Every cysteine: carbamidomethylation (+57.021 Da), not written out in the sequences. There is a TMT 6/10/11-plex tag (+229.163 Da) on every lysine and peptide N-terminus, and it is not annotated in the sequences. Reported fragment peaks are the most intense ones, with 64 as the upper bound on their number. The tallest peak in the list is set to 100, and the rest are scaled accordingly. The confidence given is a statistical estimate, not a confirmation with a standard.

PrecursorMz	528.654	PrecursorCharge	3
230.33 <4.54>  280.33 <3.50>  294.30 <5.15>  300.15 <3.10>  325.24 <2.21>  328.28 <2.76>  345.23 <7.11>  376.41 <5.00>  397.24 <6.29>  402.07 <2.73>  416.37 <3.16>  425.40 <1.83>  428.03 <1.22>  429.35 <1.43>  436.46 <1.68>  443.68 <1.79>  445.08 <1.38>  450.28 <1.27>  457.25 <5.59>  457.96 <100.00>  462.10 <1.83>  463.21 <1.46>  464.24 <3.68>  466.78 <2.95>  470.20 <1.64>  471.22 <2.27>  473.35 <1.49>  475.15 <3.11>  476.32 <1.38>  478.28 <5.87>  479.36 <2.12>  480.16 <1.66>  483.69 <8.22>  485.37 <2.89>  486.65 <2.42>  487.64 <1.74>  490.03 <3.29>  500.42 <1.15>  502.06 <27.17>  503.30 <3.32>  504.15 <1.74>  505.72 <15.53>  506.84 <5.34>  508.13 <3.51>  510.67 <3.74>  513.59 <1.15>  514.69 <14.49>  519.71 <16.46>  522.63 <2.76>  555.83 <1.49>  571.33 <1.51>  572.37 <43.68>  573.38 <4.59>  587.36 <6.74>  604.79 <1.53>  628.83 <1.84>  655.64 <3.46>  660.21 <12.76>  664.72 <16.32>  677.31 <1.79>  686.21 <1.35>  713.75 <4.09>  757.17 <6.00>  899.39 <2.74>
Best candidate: KPFT[Phospho]PVK, firm
Formula: C64[13C]12H126N12[15N]3O18P
Bond coverage: 3 of 6
Protein's organism: Homo sapiens
Residues whose order the peaks leave open: P2-T4, P5-V6
Identified fragments:
y1	376.41
y3	572.37
b1	587.36
y4-H3PO4++	328.28
b4-H3PO4++	457.96
y3 iso1	573.38

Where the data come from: Species of origin: Homo sapiens. The sample: strain: HEK293T; material: cells; extract: phosphopeptide enrichment (Fe-NTA); fraction: 1. Protein digestion was performed with trypsin. How were the spectra acquired? On Orbitrap Fusion Lumos, using CID. MS2 resolution: low (0.5 m/z tolerance).